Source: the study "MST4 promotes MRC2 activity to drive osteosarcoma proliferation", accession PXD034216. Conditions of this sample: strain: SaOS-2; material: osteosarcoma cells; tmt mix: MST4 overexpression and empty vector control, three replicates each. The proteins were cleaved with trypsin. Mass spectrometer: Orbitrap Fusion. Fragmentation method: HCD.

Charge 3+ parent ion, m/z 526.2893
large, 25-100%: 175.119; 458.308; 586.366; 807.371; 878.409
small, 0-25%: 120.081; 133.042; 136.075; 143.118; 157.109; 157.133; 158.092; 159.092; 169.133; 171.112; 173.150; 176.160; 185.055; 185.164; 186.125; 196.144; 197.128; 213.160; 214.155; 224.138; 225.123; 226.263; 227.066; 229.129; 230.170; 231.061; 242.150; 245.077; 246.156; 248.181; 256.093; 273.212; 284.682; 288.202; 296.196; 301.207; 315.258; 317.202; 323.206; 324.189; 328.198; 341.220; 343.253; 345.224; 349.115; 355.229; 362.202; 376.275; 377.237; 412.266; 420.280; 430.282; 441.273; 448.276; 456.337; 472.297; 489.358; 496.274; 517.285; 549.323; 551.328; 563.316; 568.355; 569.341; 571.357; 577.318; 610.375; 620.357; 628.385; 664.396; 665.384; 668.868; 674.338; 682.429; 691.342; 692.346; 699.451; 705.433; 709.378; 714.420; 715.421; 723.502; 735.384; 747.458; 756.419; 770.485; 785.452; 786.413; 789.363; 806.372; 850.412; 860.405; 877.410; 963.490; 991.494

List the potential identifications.
[TMT6plex]-AFEDDAIQLVAR
Confidence in the match: 99%

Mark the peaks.
120.081 = Imm-F; 143.118 = int. VA-CO; 157.109 = y1-H2O; 158.092 = y1-NH3; 171.112 = int. VA; 175.119 = y1; 185.164 = int. LV-CO; 213.160 = int. LV; 214.155 = int. IQ-CO; 227.066 = int. ED-H2O; 229.129 = y2-NH3; 230.170 = intact tag; 231.061 = int. DD; 242.150 = int. IQ; 245.077 = int. ED; 246.156 = y2; 273.212 = a1; 301.207 = b1; 328.198 = y3-NH3; 341.220 = int. QLV; 345.224 = y3; 377.237 = y7-NH3 2+; 420.280 = a2; 448.276 = b2; 458.308 = y4; 549.323 = a3; 569.341 = y5-NH3; 577.318 = b3; 586.366 = y5; 674.338 = b4-H2O; 682.429 = y6-NH3; 692.346 = b4; 699.451 = y6; 770.485 = y7; 789.363 = b5-H2O; 807.371 = b5; 850.412 = a6; 860.405 = b6-H2O; 878.409 = b6; 991.494 = b7

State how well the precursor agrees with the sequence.
Taking 526.2893 as the calculated m/z, the error equals +0.1 ppm.

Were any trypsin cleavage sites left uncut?
Count: 0.

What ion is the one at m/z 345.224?
m/z 345.224 = y3; the last 3 residues (VAR), charge 1+.